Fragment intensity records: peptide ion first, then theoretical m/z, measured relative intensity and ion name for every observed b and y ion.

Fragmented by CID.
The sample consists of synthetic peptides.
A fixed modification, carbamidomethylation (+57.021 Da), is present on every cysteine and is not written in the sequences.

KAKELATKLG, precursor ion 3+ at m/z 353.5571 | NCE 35
489.303 666 (y5)
465.785 999 (y9++)
435.774 111 (b8++)
430.266 888 (y8++)
418.266 777 (y4)
328.234 222 (b3)
321.203 222 (b6++)
317.218 444 (y3)
301.697 111 (y6++)
285.684 222 (b5++)
245.155 111 (y5++)

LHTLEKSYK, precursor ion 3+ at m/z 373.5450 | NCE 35
722.420 23 (b6)
654.346 114 (y5)
594.325 114 (b5)
525.303 114 (y4)
503.272 749 (y8++)
486.761 272 (b8++)
465.282 68 (b4)
434.742 999 (y7++)
405.229 45 (b7++)
397.208 318 (y3)
384.219 45 (y6++)
361.713 659 (b6++)
352.198 272 (b3)
327.676 45 (y5++)
310.176 68 (y2)
297.666 45 (b5++)
263.155 114 (y4++)
251.150 454 (b2)
199.108 45 (y3++)
147.113 68 (y1)

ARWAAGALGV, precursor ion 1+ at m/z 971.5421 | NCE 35
900.505 77 (y9)
854.463 999 (b9)
797.442 439 (b8)
744.404 154 (y8)
684.358 384 (b7)
613.320 241 (b6)
558.325 55 (y7)
556.299 176 (b5)
487.287 88 (y6)
485.262 154 (b4)
414.225 88 (b3)
288.192 22 (y3)

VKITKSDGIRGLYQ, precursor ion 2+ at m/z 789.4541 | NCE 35
1431.832 50 (b13)
1350.738 170 (y12)
1268.769 110 (b12)
1237.654 360 (y11)
1136.606 200 (y10)
1098.663 90 (b10)
1008.511 669 (y9)
942.562 80 (b9)
921.479 150 (y8)
806.452 549 (y7)
772.456 400 (b7)
749.430 40 (y6)
739.920 170 (y13++)
716.420 999 (b13++)
675.872 340 (y12++)
657.429 40 (b6)
636.346 130 (y5)
634.888 120 (b12++)
619.330 70 (y11++)
578.346 20 (b11++)
570.397 120 (b5)
568.807 30 (y10++)
549.835 20 (b10++)
480.245 20 (y4)
471.785 10 (b9++)
442.302 60 (b4)
341.255 100 (b3)
310.140 50 (y2)
228.171 20 (b2)

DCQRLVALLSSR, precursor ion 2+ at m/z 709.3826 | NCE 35
1243.646 20 (b11)
1156.614 10 (b10)
1069.582 50 (b9)
956.498 50 (b8)
858.541 80 (y8)
843.414 30 (b7)
772.377 20 (b6)
745.457 70 (y7)
673.309 20 (b5)
651.869 999 (y11++)
646.388 80 (y6)
575.351 30 (y5)
571.854 30 (y10++)
560.225 30 (b4)
507.825 10 (y9++)
462.267 30 (y4)
349.183 20 (y3)

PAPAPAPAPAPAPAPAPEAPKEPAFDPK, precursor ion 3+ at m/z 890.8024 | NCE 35
1642.859 20 (b19)
1571.822 10 (b18)
1493.763 30 (y14)
1396.711 10 (y13)
1345.726 60 (b16)
1325.674 100 (y12)
1287.174 20 (y27++)
1274.689 20 (b15)
1251.655 80 (y26++)
1228.621 40 (y11)
1214.121 999 (b26++)
1203.129 30 (y25++)
1177.636 150 (b14)
1167.610 539 (y24++)
1156.607 90 (b25++)
1119.084 50 (y23++)
1106.599 50 (b13)
1099.578 60 (y10)
1083.565 629 (y22++)
1083.073 70 (b24++)
1047.555 90 (b23++)
1035.039 50 (y21++)
1028.541 120 (y9)
1009.547 140 (b12)
999.520 330 (y20++)
950.994 50 (y19++)
938.509 30 (b11)
934.507 50 (b21++)
931.488 30 (y8)
915.475 90 (y18++)
866.949 90 (y17++)
841.457 160 (b10)
831.430 190 (y16++)
803.393 40 (y7)
770.420 50 (b9)
747.385 230 (y14++)
698.859 40 (y13++)
674.351 120 (y6)
673.367 140 (b8)
663.340 160 (y12++)
614.814 30 (y11++)
602.330 30 (b7)
577.298 10 (y5)
550.293 20 (y10++)
514.774 20 (y9++)
506.261 50 (y4)
505.277 140 (b6)
466.248 30 (y8++)
434.240 20 (b5)
359.193 20 (y3)
337.187 120 (b4)
266.150 10 (b3)

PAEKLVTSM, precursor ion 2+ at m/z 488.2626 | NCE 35
878.465 440 (y8)
826.467 400 (b8)
807.428 839 (y7)
739.435 749 (b7)
678.385 230 (y6)
638.387 999 (b6)
550.291 70 (y5)
539.319 210 (b5)
439.736 10 (y8++)
437.206 90 (y4)
426.235 230 (b4)
413.737 370 (b8++)
370.221 90 (b7++)
338.138 360 (y3)
319.697 130 (b6++)
298.140 180 (b3)
270.163 30 (b5++)
237.090 619 (y2)
169.097 240 (b2)
150.058 230 (y1)

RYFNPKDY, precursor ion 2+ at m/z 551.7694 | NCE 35
806.431 220 (b6)
678.336 20 (b5)
581.283 659 (b4)
522.256 180 (y4)
467.240 60 (b3)
461.233 999 (b7++)
425.203 30 (y3)
403.719 80 (b6++)
339.672 30 (b5++)
320.172 10 (b2)
297.108 80 (y2)
261.632 30 (y4++)
182.081 10 (y1)

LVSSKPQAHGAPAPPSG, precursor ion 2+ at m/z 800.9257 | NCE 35
1388.692 30 (y15)
1341.727 10 (b14)
1301.660 10 (y14)
1244.675 999 (b13)
1214.628 20 (y13)
1173.637 40 (b12)
1086.533 719 (y12)
1076.585 589 (b11)
1005.548 50 (b10)
989.480 20 (y11)
948.526 180 (b9)
861.421 50 (y10)
811.467 30 (b8)
790.384 70 (y9)
763.410 110 (b16++)
744.384 20 (y16++)
740.430 30 (b7)
719.894 50 (b15++)
694.849 220 (y15++)
671.367 90 (b14++)
653.325 100 (y8)
651.333 60 (y14++)
622.841 50 (b13++)
612.372 20 (b6)
607.817 30 (y13++)
596.304 60 (y7)
587.322 10 (b12++)
538.796 30 (b11++)
525.267 230 (y6)
515.319 70 (b5)
503.277 10 (b10++)
495.244 10 (y11++)
428.214 10 (y5)
387.224 20 (b4)
357.177 809 (y4)
300.192 10 (b3)
260.124 80 (y3)